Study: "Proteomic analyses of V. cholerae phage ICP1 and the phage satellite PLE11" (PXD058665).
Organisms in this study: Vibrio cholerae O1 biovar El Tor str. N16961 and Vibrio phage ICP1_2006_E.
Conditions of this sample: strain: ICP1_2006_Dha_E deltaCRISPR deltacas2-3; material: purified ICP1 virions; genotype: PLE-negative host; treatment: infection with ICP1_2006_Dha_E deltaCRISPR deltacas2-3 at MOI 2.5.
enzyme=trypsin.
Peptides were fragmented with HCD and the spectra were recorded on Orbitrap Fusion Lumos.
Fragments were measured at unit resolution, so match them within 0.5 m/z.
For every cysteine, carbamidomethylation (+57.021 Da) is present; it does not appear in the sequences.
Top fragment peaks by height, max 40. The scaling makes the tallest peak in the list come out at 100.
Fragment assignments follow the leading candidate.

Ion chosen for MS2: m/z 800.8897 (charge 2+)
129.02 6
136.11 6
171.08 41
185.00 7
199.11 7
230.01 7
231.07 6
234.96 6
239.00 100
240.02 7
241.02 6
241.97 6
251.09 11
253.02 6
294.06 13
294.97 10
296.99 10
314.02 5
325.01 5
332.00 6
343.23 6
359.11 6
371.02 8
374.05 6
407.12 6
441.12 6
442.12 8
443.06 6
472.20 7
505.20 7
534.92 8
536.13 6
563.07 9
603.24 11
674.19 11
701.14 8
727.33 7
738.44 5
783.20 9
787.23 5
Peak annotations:
294.06  y2 +M[+15.9949]K
407.12  y3 +L
738.44  y6 +AME
199.11  b2 +VV
343.23  b4 +GS
129.02  y1-H2O
325.01  b4-H2O
171.08  a2
136.11  immonium Y
Proposed peptide: VVGSDEYLAMELM[+15.9949]K
How sure: very likely, 90%
Formula: C69H113N15O24S2
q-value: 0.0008
Source protein: Uncharacterized protein ORF127 (ORF127, F1D1F0)
Residues: 278-291